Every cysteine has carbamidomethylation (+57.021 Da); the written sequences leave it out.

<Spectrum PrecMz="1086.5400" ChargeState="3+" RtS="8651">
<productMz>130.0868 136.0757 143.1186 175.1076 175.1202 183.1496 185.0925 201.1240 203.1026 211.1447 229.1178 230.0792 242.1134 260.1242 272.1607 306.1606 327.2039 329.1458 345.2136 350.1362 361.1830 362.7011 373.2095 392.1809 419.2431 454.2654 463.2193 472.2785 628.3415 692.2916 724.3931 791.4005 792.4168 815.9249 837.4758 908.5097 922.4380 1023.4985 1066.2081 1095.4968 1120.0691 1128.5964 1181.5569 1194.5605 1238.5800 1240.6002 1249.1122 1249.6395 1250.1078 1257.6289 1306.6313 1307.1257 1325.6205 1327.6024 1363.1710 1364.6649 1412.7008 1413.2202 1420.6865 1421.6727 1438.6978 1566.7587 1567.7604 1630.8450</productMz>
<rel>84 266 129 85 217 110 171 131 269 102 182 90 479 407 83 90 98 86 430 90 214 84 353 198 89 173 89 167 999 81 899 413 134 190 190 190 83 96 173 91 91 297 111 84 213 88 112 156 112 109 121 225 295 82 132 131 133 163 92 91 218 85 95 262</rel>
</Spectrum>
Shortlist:
* KCDIDIRKDLYANNVLSGGTTMYPGIADR isolated at M+1, 60%
* KCDIDIRKDLYAN[+0.9840]NVLSGGTTMYPGIADR, 20%
* KCDIDIRKDLYANN[+0.9840]VLSGGTTMYPGIADR, 10%
Observed mass: 3256.598 Da (M+1 peak)
Annotated peaks (top candidate): y6 (628.34) | int(GTT-H2O) (242.11) | y7 (791.40) | int(GTT) (260.12) | y13 (1325.62) | immonium Y (136.08) | b23-NH3^2 iso1 (1307.13) | y14 (1438.70) | y1 (175.12) | y3 (361.18) | y12 (1238.58) | int(DLY) (392.18) | b23-NH3^2 (1306.63) | y11 (1181.56) | int(NVL) (327.20) | y9 (1023.50) | y14-H2O (1420.69) | y14-NH3 (1421.67) | y6-NH3^2 (306.16) | int(DLYA) (463.22) | y8 (922.44)

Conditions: Sample source (organism): Homo sapiens. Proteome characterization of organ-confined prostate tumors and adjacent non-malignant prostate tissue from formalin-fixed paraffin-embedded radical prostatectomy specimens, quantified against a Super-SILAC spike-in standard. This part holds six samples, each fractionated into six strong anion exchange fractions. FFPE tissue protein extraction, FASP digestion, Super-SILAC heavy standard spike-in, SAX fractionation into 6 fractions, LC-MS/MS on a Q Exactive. Sample details: material: prostate tissue, FFPE radical prostatectomy; method: Super-SILAC spike-in standard, Q Exactive; extract: whole cell protein extract, FASP digest, SAX fractionation. Method used for fragmentation: HCD.